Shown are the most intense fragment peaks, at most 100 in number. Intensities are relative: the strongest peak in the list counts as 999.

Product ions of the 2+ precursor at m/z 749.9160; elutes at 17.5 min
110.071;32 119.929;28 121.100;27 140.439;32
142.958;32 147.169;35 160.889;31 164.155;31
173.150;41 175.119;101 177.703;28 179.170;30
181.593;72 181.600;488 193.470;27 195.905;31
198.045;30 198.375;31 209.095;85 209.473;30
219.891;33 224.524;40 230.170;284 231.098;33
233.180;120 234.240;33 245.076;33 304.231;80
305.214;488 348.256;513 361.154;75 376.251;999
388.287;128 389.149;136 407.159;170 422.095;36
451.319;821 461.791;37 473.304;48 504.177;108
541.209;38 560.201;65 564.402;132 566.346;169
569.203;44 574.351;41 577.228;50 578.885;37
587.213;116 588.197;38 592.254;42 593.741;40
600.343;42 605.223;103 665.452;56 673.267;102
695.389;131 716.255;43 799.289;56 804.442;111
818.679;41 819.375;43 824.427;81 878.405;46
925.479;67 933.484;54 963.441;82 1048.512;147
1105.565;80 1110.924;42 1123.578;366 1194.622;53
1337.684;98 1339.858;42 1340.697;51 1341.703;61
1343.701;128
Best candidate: [+304.2071]-APTTEEDK[+304.2071]
Conf.: 0.99
Chemical formula: C52[13C]14H109N11[15N]4O23
Precursor error: +0.2 ppm
Explained intensity: 51%
Bonds covered: 7 of 7
Observed mass: 1497.817 Da
Order not shown by the fragments: none
Matched peaks: 231.098 = TE internal; 245.076 = ED internal; 305.214 = whole tag; 348.256 = a(1); 376.251 = b(1); 451.319 = y(1); 473.304 = b(2); 566.346 = y(2); 574.351 = b(3); 673.267 = PTTEED internal; 695.389 = y(3); 804.442 = b(5); 824.427 = y(4); 925.479 = y(5); 933.484 = b(6); 1048.512 = b(7); 1105.565 = y(7)-18; 1123.578 = y(7)

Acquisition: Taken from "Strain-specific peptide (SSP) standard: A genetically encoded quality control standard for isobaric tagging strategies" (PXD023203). Material from Mus musculus was analysed. A TMTpro 16-plex reference sample built from liver proteomes of eight genetically divergent mouse strains serves as a standard to measure reporter-ion interference, using peptides carrying strain-specific missense variants. The same mixed standard was injected in triplicate with three acquisition methods (high-resolution MS2, SPS-MS3, real-time-search MS3), each with and without FAIMS ion mobility. The sample: material: liver; mixed channels: liver from 8 mouse strains (129S1/SvImJ, A/J, C57BL/6J, CAST/EiJ, NOD/ShiLtJ, NZO/HlLtJ, PWK/PhJ, WSB/EiJ). The digesting enzyme was trypsin. The instrument in this experiment was Orbitrap Eclipse; ions were fragmented by HCD.